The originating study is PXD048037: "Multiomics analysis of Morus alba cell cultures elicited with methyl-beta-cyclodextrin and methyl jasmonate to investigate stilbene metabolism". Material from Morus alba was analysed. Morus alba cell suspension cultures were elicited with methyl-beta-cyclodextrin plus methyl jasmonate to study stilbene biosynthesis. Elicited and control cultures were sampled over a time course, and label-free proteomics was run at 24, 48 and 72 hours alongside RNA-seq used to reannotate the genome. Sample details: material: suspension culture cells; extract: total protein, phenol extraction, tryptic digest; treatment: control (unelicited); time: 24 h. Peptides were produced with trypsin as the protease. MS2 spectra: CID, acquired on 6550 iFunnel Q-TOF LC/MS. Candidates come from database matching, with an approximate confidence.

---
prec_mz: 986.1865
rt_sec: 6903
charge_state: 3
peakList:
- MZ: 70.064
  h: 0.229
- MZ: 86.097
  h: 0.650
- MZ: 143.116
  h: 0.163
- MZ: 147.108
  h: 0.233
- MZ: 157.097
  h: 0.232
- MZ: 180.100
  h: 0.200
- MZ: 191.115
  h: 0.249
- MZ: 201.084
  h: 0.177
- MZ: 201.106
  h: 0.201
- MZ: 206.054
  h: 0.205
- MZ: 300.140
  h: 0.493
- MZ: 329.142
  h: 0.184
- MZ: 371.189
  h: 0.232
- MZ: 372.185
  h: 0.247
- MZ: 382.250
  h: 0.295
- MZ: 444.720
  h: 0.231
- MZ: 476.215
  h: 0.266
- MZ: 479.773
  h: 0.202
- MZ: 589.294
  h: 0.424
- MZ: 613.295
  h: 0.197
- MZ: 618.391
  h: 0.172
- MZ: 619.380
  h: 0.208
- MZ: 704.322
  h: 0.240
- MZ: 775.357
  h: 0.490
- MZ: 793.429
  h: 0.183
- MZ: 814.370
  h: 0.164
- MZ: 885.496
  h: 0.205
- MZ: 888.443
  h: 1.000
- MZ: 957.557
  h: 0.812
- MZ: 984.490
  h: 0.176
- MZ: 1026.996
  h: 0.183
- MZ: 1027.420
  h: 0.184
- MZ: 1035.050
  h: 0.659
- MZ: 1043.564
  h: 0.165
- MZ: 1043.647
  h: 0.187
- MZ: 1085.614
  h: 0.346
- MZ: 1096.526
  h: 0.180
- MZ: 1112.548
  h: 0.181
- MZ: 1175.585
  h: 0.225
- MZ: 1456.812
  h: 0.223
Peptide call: AFADALDAIPMALAENSGLQPIETLSAVK (0.90)
Mods: none; Molecular formula: C131H214N32O43S; Monoisotopic mass: 2955.5263 Da; Mass error: +3.8 ppm; Intensity explained: 64%; From protein: T-complex protein 1 subunit epsilon (L484_027635, W9RKH7); Residues: 461-489; Observed mass: 2955.538 Da
Annotation:
mz,ion
618.391,y6
957.557,y9
1085.614,y10
1456.812,y14
793.429,y15²⁺
885.496,y17²⁺
1035.050,y20²⁺
476.215,b5
589.294,b6
704.322,b7
775.357,b8
888.443,b9
201.106,b2-H2O
191.115,a2
300.140,int(PMA)
371.189,int(ADAL)
372.185,int(NSGL)
70.064,imm(P)
86.097,imm(L/I)